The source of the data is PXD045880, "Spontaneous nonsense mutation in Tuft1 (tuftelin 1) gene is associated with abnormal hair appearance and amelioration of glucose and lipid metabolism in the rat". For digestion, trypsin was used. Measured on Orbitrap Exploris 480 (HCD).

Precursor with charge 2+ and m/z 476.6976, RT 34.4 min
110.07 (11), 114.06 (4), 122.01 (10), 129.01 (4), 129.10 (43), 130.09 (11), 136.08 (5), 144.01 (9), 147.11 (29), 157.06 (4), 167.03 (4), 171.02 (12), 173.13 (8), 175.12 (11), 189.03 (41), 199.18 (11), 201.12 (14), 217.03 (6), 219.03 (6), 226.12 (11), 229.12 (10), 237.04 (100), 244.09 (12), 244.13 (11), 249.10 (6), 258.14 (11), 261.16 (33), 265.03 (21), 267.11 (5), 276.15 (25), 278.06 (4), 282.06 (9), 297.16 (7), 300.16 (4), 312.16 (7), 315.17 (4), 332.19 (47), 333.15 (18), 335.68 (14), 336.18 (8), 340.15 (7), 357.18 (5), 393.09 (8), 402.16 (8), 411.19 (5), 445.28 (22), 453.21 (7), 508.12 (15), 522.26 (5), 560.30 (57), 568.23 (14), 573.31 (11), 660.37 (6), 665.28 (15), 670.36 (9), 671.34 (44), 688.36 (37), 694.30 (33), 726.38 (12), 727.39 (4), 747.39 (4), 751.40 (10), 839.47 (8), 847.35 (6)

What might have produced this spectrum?
#1 DC[+45.9877]QDIANK (very strong)

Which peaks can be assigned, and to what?
  147.11 y1
  261.16 y2
  332.19 y3
  445.28 y4
  560.30 y5
  688.36 y6
  265.03 b2
  393.09 b3
  508.12 b4
  129.10 y1-H2O
  130.09 y1-NH3
  244.13 y2-NH3
  315.17 y3-NH3
  670.36 y6-H2O
  671.34 y6-NH3
  335.68 y6-H2O(2+)
  237.04 a2
  201.12 internal DI-CO
  229.12 internal DI
  244.09 internal QD
  278.06 internal C[+45.9877]Q
  300.16 internal DIA
  357.18 internal QDI

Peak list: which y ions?
y1, y2, y3, y4, y5 and y6.

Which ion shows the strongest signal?
m/z 237.04, ion a2, the first 2 residues (DC), charge 1+, minus CO.